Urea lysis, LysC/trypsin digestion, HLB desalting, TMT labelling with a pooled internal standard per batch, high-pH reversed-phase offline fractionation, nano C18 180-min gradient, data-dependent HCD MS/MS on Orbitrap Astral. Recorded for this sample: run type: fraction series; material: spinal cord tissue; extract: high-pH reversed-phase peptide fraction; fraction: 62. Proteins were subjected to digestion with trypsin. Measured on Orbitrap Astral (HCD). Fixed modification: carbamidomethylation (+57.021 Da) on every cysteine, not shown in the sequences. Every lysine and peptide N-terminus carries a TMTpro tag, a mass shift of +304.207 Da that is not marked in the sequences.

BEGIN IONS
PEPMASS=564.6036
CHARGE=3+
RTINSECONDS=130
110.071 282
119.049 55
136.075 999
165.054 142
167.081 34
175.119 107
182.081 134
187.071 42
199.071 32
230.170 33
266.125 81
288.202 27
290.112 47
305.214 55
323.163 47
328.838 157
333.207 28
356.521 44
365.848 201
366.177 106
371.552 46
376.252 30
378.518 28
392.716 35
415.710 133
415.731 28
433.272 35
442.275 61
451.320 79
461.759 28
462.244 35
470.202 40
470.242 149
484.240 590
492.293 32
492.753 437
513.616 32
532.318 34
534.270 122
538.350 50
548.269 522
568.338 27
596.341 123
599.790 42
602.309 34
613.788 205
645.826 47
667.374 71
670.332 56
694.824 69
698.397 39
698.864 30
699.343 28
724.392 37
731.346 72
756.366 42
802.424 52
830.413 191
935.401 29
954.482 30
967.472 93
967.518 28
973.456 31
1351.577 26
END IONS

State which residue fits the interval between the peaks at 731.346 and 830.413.
gap=99.067; residue=valine (V); residue mass=99.068

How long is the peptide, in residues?
Number of residues: 11.

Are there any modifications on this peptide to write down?
No, nothing to report.

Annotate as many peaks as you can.
110.071,imm(H)
136.075,imm(Y)
182.081,y1
266.125,int HQ
305.214,cleaved tag
366.177,b3^2
415.710,b4^2
442.275,b1
484.240,b5^2
548.269,b6^2
602.309,b2
613.788,b7^2
670.332,b8^2
731.346,b3
802.424,a4
830.413,b4
967.472,b5

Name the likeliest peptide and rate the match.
{"HCEVHQMIGNY": 0.99}

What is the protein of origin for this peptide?
Glycerophosphocholine cholinephosphodiesterase ENPP6 (ENPP6, Q6UWR7), residues 83 to 93.

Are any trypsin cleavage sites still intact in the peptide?
Zero.

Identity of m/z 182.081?
Assignment for m/z 182.081: y1, i.e. the last residue (Y), charge 1+.